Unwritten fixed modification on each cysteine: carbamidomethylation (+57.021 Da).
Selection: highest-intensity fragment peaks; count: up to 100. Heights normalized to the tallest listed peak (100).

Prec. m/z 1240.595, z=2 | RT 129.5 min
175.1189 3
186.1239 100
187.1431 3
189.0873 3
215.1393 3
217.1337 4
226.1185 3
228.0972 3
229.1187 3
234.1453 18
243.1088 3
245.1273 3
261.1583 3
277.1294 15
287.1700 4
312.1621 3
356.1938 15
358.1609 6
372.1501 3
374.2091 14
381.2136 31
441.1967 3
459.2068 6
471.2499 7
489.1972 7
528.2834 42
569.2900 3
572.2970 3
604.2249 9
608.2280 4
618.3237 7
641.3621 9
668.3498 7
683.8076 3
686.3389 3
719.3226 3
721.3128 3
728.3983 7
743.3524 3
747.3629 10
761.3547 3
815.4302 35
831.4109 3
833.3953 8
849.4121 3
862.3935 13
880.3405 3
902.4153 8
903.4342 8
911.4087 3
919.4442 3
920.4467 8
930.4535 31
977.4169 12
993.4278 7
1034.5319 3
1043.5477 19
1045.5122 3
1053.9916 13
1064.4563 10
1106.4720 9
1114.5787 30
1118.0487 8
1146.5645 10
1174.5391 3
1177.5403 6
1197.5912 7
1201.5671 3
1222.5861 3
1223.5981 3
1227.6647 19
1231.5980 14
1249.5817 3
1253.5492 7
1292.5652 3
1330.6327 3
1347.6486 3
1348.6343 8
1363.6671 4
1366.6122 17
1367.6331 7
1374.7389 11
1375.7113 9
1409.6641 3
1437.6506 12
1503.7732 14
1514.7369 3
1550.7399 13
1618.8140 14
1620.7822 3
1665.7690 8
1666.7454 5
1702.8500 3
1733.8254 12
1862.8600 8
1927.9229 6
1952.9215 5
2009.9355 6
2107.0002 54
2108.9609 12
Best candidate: STGKPFEDDEFLAIDSSIFFSK
Probability correct: 0.99
Modified residues: none
Molecular formula: C114H166N24O38
Explained intensity: 75%
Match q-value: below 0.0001
From protein: Uncharacterized protein (NEMVEDRAFT_v1g243450, A7S7W7)
Residues: 15-36
Species: Nematostella vectensis
Order not fixed by the main ion series: S1-T2, S21-K22
Interpreted peaks: internal GK = 186.1239 | b2 = 189.0873 | internal PF-CO = 217.1337 | b3-H2O = 228.0972 | internal ID = 229.1187 | y2 = 234.1453 | internal PF = 245.1273 | internal FL = 261.1583 | internal TGK = 287.1700 | b4-H2O = 356.1938 | b4 = 374.2091 | y3 = 381.2136 | b5 = 471.2499 | internal PFED = 489.1972 | y4 = 528.2834 | internal PFEDD = 604.2249 | b6 = 618.3237 | y5 = 641.3621 | b12++ = 683.8076 | b13++ = 719.3226 | y6 = 728.3983 | b7 = 747.3629 | y7 = 815.4302 | b15++ = 833.3953 | b8 = 862.3935 | b17-H2O++ = 911.4087 | y8 = 930.4535 | b9 = 977.4169 | y9 = 1043.5477 | y18++ = 1053.9916 | b10 = 1106.4720 | y10 = 1114.5787 | y19++ = 1118.0487 | y20++ = 1146.5645 | y11 = 1227.6647 | prec-H2O++ = 1231.5980 | b11 = 1253.5492 | b12 = 1366.6122 | y12 = 1374.7389 | a13 = 1409.6641 | b13 = 1437.6506 | y13 = 1503.7732 | b14 = 1550.7399 | y14 = 1618.8140 | b15 = 1665.7690 | y15 = 1733.8254 | y16 = 1862.8600 | b18 = 1952.9215 | y17 = 2009.9355 | y18 = 2107.0002

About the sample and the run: Sampled organism(s): Nematostella vectensis. Proteolysis: trypsin. Acquisition details: instrument Q Exactive, fragmentation HCD.